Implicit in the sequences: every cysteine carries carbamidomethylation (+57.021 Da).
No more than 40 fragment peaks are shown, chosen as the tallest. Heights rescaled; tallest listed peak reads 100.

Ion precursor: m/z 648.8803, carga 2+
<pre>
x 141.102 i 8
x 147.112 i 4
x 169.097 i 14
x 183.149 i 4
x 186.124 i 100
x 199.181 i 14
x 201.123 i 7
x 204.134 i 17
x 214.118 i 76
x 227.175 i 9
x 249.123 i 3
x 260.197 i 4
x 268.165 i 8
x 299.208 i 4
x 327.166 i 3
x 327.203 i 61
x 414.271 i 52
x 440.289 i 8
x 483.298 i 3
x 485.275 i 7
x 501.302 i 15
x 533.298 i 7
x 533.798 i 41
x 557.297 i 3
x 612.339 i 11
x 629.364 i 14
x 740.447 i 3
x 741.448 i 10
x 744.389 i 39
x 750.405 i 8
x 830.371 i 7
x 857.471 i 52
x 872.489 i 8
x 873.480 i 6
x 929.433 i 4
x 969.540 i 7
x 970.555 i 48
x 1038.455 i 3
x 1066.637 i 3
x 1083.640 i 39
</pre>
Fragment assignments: y1 147.112, a2 186.124, internal LL-CO 199.181, y2 204.134, b2 214.118, internal LL 227.175, internal PIG 268.165, a3 299.208, b3 327.203, y4 414.271, b4 440.289, y5 501.302, y6-NH3 612.339, y6 629.364, y7 744.389, y8 857.471, y9 970.555, y10 1083.640
Leading candidate: NVLLIDQSPIGK, probability 99%
Formula: C58H101N15O18
Monoisotopic mass: 1295.7449 Da
Explained intensity: 78%
Cleavages seen: 9 of 11
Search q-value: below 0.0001
Residues the ladder does not order: N1-V2, P9-I10

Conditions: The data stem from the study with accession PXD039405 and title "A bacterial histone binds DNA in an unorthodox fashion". Recorded for this sample: organism: Bdellovibrio bacteriovorus; material: cells; extract: whole cell extract; method: Q Exactive, HCD, 120 min gradient. The digestion used trypsin. MS2 fragmentation method: HCD.